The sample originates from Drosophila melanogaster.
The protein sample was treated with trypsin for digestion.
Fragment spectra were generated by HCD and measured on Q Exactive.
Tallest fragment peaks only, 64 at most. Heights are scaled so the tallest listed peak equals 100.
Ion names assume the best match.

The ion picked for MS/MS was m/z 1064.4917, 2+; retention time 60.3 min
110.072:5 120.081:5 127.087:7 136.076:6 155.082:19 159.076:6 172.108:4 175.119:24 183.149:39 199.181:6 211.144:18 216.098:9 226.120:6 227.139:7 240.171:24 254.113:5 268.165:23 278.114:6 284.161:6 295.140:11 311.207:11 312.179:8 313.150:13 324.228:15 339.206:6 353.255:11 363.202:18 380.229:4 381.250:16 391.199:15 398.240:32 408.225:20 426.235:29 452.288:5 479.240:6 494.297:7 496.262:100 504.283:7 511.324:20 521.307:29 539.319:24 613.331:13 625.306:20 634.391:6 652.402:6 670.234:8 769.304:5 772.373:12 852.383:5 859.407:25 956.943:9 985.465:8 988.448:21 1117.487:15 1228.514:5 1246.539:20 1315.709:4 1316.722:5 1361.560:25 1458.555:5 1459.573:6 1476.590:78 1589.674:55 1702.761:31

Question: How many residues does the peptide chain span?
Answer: Peptide length = 19 residues.

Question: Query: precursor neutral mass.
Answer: The expression (m/z − 1.00728) × 2 evaluates to 2126.969 Da.

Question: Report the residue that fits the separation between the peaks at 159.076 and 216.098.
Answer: They sit 57.022 apart, and that matches glycine (G) (residue mass 57.021).

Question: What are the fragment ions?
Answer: 110.07 [imm. H] | 120.08 [imm. F] | 127.09 [int(GP-CO)] | 155.08 [int(GP)] | 159.08 [b(2)] | 175.12 [y(1)] | 183.15 [int(PI-CO)] | 211.14 [int(PI)] | 216.10 [b(3)] | 226.12 [int(AGP)] | 268.17 [int(GPI)] | 295.14 [b(4)-H2O] | 312.18 [y(2)] | 313.15 [b(4)] | 324.23 [int(PIL)] | 339.21 [int(AGPI)] | 381.25 [int(GPIL)] | 398.24 [a(5)] | 408.23 [b(5)-H2O] | 426.24 [b(5)] | 479.24 [y(4)-NH3] | 496.26 [y(4)] | 511.32 [a(6)] | 521.31 [b(6)-H2O] | 539.32 [b(6)] | 625.31 [y(5)] | 634.39 [b(7)-H2O] | 652.40 [b(7)] | 772.37 [y(6)] | 859.41 [y(7)] | 956.94 [y(16)++] | 985.47 [y(17)++] | 988.45 [y(8)] | 1117.49 [y(9)] | 1228.51 [y(10)-H2O] | 1246.54 [y(10)] | 1361.56 [y(11)] | 1459.57 [y(12)-NH3] | 1476.59 [y(12)] | 1589.67 [y(13)] | 1702.76 [y(14)]

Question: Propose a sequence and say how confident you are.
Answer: SAGPILIDDEEESFEPSHR, confident, 99%

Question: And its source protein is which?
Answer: LD25519p (CG18259, A9UN96), residues 105 to 123; the same sequence is also encoded elsewhere (other genes: 2).